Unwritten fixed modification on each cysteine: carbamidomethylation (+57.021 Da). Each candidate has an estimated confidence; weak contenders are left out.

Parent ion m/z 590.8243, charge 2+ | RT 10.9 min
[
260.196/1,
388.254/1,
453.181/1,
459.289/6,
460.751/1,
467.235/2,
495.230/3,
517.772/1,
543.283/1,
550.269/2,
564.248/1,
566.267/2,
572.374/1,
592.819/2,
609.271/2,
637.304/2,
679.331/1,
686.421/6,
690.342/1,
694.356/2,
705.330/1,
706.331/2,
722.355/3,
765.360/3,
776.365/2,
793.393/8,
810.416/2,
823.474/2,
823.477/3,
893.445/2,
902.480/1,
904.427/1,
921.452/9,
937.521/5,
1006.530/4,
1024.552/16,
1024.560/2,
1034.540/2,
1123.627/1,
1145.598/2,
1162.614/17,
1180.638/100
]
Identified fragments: 260.196 = y2+ | 388.254 = y3+ | 459.289 = y4+ | 572.374 = y5+ | 686.421 = y6+ | 823.477 = y7+ | 937.521 = y8+ | 1024.552 = y9+ | 1123.627 = y10+ | 495.230 = b5+ | 609.271 = b6+ | 722.355 = b7+ | 793.393 = b8+ | 921.452 = b9+ | 1034.540 = b10+ | 517.772 = b10++ | 460.751 = y8-NH3++ | 1006.530 = y9-H2O+ | 705.330 = b7-NH3+ | 776.365 = b8-NH3+ | 904.427 = b9-NH3+ | 467.235 = a5+ | 1180.638 = prec+ | 453.181 = SNHN internal
Sequence: GVSNHNLAQIK
Certainty: 99%
Formula: C50H85N17O16
Intensity explained: 80%
Cleavages seen: 10 of 10
Species: Akkermansia muciniphila
Neutral mass: 1179.634 Da
Residues whose order the peaks leave open: none

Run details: The analysed material came from Akkermansia muciniphila ATCC BAA-835. Sample conditions: strain: ATCC BAA-835; treatment: monoculture; medium: BHI base medium; material: cell pellet; time: 24 h. enzyme=trypsin. The mass spectrometer was timsTOF Pro.